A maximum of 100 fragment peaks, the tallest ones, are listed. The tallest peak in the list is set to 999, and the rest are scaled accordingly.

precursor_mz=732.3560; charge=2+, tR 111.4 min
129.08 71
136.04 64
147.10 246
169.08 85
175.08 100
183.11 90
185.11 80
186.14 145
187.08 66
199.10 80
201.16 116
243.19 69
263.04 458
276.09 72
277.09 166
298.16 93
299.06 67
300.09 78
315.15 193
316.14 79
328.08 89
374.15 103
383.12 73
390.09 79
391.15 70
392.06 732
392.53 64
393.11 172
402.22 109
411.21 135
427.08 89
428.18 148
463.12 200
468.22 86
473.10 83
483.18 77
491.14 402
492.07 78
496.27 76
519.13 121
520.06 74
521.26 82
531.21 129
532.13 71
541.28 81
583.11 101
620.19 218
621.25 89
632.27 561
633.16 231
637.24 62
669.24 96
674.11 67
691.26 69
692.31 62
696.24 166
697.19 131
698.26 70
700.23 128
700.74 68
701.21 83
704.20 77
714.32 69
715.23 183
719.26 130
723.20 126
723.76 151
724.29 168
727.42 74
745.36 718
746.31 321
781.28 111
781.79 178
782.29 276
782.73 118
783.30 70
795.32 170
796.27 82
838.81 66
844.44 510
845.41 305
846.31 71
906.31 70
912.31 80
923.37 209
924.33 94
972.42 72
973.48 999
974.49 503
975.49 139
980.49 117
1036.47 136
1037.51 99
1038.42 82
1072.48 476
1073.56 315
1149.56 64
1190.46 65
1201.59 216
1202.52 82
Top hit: M[Oxidation]DEVEVLTENLR - 99%
Error: +0.1 ppm | Backbone bonds with an ion: 9 of 11 | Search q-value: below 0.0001 | Source protein: Rabenosyn-5 (Rbsn, Q80Y56) | Taxon: Mus musculus | Observed mass: 1462.697 Da | Residues whose order the peaks leave open: M1-D2, N10-L11
Peak labels: y8 (973.48) | b3 (392.06) | y6 (745.36) | y5 (632.27) | y7 (844.44) | y8 isotope (974.49) | y9 (1072.48) | b2 (263.04) | b4 (491.14) | y6 isotope (746.31) | y9 isotope (1073.56) | y7 isotope (845.41) | y5 isotope (633.16) | b5 (620.19) | y10 (1201.59) | a4 (463.12) | b6 (719.26) | y4 (531.21) | p-H2O++ (723.20) | y3 (402.22) | b3-H2O (374.15) | y1 (175.08) | b5 isotope (621.25) | b4-H2O (473.10) | y10 isotope (1202.52) | b4 isotope (492.07) | y6-H2O (727.42) | a6 (691.26)

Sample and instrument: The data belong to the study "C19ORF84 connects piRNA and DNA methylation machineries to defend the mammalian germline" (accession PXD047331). Species of origin: Mus musculus. The peptides result from digestion with trypsin. Tandem mass spectra were obtained on Orbitrap Fusion Lumos by means of HCD fragmentation. The fragment scans are low resolution (about ±0.5 m/z).